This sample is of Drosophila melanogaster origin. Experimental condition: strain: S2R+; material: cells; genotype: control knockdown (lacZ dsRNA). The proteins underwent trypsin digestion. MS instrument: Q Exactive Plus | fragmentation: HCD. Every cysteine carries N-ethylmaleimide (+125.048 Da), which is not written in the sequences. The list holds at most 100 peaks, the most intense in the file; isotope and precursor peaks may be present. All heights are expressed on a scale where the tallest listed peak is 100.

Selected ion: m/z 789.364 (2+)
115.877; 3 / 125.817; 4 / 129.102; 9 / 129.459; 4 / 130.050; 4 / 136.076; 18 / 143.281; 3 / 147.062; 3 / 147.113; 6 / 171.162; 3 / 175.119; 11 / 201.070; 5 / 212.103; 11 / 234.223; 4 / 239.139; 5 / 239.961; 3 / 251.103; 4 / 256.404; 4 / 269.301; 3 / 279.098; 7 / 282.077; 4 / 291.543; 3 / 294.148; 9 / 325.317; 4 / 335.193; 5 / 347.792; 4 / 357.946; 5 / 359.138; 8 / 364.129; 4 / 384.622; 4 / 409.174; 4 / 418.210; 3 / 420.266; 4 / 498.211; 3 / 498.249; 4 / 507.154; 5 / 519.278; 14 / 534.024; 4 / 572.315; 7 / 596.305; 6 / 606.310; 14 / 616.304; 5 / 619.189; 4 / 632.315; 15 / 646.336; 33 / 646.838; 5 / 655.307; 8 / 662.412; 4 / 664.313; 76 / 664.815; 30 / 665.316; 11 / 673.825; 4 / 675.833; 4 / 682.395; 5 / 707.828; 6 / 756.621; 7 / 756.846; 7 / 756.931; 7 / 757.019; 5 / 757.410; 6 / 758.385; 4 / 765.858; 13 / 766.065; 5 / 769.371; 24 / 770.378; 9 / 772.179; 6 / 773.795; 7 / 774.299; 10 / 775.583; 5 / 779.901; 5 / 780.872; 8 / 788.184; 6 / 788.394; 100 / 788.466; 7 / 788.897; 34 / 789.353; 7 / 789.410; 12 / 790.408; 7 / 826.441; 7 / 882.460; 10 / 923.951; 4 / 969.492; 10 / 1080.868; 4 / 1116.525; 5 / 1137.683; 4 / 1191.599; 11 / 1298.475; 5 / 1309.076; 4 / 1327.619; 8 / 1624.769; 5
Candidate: YSPNM(ox)SIYSPSSTK
Probability: 0.99
Modified residues: oxidation on M5; Elemental formula: C68H104N16O25S; Theoretical neutral mass: 1576.7079 Da; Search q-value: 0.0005; Observed mass: 1576.713 Da; Residues the ladder does not order: P3-N4, P10-S11, S12-T13
Fragment assignments: 129.10: y(1)-H2O; 136.08: Imm-Y; 147.11: y(1); 251.10: b(2); 335.19: y(3); 359.14: int PNM(ox); 519.28: y(5); 606.31: y(6); 632.32: y(12)-CH4SO 2+; 655.31: y(12)-H2O 2+; 664.31: y(12) 2+; 664.82: y(12) 2+ isotope; 665.32: y(12) 2+ 2nd isotope; 675.83: y(13)-CH4SO 2+; 707.83: y(13) 2+; 769.37: y(7); 770.38: y(7) isotope; 882.46: y(8); 969.49: y(9); 1116.53: y(10); 1327.62: y(12)